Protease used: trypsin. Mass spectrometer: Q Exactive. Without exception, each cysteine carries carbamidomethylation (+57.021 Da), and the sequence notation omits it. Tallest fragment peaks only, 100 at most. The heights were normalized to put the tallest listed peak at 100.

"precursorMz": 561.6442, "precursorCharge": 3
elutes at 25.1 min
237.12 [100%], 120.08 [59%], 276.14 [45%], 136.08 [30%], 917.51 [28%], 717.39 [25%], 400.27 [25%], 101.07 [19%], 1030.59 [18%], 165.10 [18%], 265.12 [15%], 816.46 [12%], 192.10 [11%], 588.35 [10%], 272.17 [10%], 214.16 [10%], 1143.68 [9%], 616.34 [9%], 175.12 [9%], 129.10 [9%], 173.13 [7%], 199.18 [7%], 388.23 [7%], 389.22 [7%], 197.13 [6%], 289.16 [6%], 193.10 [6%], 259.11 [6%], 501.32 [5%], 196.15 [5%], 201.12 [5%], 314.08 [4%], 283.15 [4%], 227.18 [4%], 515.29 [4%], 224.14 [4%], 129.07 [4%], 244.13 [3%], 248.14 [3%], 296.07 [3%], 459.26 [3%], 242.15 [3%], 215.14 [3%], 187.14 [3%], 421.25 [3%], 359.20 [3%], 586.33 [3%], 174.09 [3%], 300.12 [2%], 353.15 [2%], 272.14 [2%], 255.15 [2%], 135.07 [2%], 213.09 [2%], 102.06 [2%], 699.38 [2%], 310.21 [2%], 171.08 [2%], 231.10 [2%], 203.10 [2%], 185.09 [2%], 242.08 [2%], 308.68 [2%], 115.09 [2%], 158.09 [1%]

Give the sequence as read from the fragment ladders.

Neutral mass 1681.911 Da (precursor m/z 561.6442, 3+).

y-ion ladder, read starting at the C-terminus, from H2O plus a proton (19.018):
y1 175.12: +156.10 = R
y2 272.17: +97.05 = P
y3 400.27: +128.10 = K
y4 515.29: +115.02 = D
y5 616.34: +101.05 = T
y6 717.39: +101.05 = T
y7 816.46: +99.07 = V
y8 917.51: +101.05 = T
y9 1030.59: +113.08 = L/I
y10 1143.68: +113.09 = L/I
From the last y ion to the intact peptide (MH+): 539.24 = a gap, not read here

These steps get as far as (539.24 Da)LLTVTTDKPR, leaving the gaps open. I and L are not distinguished.

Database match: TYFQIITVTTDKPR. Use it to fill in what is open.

- TYFQ: calculated 539.238, observed 539.24
Peptide mass: 1681.904 Da (calculated).

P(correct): 99%
Explained peaks: 175.12 y1, 272.17 y2, 400.27 y3, 515.29 y4, 616.34 y5, 308.68 y5++, 717.39 y6, 359.20 y6++, 816.46 y7, 917.51 y8, 459.26 y8++, 1030.59 y9, 1143.68 y10, 265.12 b2, 158.09 y1-NH3, 255.15 y2-NH3, 699.38 y6-H2O, 237.12 a2, 173.13 internal TV-CO, 185.09 internal TT-H2O, 187.14 internal IT-CO, 197.13 internal IT-H2O, 199.18 internal II-CO, 201.12 internal TV, 203.10 internal TT, 214.16 internal QI-CO, 215.14 internal IT, 227.18 internal II, 242.15 internal QI, 244.13 internal DK, 248.14 internal FQ-CO, 276.14 internal FQ, 389.22 internal FQI, 101.07 imm(Q), 120.08 imm(F), 136.08 imm(Y)